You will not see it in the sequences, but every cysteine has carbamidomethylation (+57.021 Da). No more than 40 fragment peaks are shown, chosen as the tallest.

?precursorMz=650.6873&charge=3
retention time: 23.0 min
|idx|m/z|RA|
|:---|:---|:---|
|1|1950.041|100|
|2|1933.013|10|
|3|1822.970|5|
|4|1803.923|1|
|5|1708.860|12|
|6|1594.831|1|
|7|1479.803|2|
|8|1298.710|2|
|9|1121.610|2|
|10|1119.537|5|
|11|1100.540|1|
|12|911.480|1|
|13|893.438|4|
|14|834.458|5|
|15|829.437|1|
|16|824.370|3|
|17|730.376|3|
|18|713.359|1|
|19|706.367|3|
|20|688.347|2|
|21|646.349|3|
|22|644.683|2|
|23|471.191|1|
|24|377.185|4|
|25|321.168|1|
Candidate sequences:
* KIDNTSAVSSIKSEEITK: 50%
* KIDNTSAVSSLKSEEITK: 50%
Leucine and isoleucine cannot be told apart here.
Measured neutral mass: 1949.040 Da
Fragment annotation under the best match: prec at 1950.041, y16 at 1708.860, y7 at 834.458, y6 at 706.367, y12^2 at 646.349, b7 at 730.376, prec-H2O^3 at 644.683, y10 at 1121.610, y14 at 1479.803, y6-H2O at 688.347, y17^2 at 911.480, b7-NH3 at 713.359, b8 at 829.437, b6-H2O^2 at 321.168, b17 at 1803.923

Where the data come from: Biological source: Flavobacterium johnsoniae. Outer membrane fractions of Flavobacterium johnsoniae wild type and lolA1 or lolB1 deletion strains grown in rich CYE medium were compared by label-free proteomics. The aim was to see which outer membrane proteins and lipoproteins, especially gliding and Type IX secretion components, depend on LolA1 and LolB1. Protein digestion was performed with trypsin. Spectra were acquired on timsTOF Pro.